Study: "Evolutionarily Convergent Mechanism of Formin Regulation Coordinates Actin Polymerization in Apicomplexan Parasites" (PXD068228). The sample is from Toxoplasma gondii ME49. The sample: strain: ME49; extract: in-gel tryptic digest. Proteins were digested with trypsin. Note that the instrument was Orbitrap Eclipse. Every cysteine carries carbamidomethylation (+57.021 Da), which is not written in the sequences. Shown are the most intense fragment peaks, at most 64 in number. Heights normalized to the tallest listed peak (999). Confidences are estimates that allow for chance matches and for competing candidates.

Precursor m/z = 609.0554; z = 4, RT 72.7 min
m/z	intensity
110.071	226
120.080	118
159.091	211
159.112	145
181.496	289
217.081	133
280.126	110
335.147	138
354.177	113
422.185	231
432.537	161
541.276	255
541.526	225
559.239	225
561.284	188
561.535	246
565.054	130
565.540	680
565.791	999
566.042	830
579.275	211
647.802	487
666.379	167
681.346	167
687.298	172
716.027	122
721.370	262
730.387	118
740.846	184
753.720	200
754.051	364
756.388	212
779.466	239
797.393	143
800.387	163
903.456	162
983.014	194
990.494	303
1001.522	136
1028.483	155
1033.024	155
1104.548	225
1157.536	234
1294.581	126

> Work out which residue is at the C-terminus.
That is arginine (R).

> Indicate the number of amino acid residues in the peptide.
A total of 21 residues.

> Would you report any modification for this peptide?
No modifications to list.

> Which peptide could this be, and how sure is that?
SSPPTGSLLLWHEEVLQHSCR [99%]

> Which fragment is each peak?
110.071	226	Imm-H
120.080	118	unassigned
159.091	211	Imm-W
159.112	145	unassigned
181.496	289	unassigned
217.081	133	unassigned
280.126	110	y4++
335.147	138	y2
354.177	113	unassigned
422.185	231	y3
432.537	161	unassigned
541.276	255	y18++++
541.526	225	y18++++ isotope
559.239	225	y4
561.284	188	unassigned
561.535	246	unassigned
565.054	130	unassigned
565.540	680	y19++++
565.791	999	y19++++ isotope
566.042	830	y19++++ 2nd isotope
579.275	211	y9++
647.802	487	y10++
666.379	167	unassigned
681.346	167	unassigned
687.298	172	y5
716.027	122	unassigned
721.370	262	y18+++
730.387	118	unassigned
740.846	184	y11++
753.720	200	y19+++
754.051	364	y19+++ isotope
756.388	212	unassigned
779.466	239	unassigned
797.393	143	y12++
800.387	163	y6
903.456	162	unassigned
983.014	194	unassigned
990.494	303	unassigned
1001.522	136	unassigned
1028.483	155	y8
1033.024	155	y17++
1104.548	225	unassigned
1157.536	234	y9
1294.581	126	y10